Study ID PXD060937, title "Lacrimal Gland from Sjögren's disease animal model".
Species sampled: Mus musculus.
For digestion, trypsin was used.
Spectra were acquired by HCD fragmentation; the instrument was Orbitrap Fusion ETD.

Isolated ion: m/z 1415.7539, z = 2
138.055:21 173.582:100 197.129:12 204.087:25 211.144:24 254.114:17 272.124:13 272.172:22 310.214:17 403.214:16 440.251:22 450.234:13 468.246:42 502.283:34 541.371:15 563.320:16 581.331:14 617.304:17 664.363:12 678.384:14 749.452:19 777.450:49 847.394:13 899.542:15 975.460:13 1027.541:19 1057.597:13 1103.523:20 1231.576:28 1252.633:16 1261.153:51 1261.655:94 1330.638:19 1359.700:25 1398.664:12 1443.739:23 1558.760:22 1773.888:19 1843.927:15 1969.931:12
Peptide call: IPVPSSPVPIATIDLVQQQTEDVMPR
Reliability: 99%
Next best: -
Mods: none | Molecular formula: C125H208N32O40S | Precursor error: -0.5 ppm | Matched intensity: 68% | Bonds covered: 17 of 25 | Protein's organism: Mus musculus | Order taken from the database: I1-P2, P4-S6, P9-I10, A11-I13, T20-E21, P25-R26
Marked peaks: 1261.655 is y23 2+ isotope; 1261.153 is y23 2+; 777.450 is b8; 468.246 is internal PVPSS; 502.283 is y4; 1231.576 is y10; 211.144 is b2; 1443.739 is y12; 272.172 is y2; 1558.760 is y13; 1103.523 is y9; 1330.638 is y11; 1027.541 is y18 2+; 749.452 is a8; 310.214 is b3; 617.304 is y5; 254.114 is internal PSS-H2O; 1252.633 is y23-NH3 2+; 563.320 is b6-H2O; 403.214 is y3; 1843.927 is y16; 678.384 is b7; 581.331 is b6; 975.460 is y8; 847.394 is y7; 272.124 is internal PSS; 197.129 is internal PV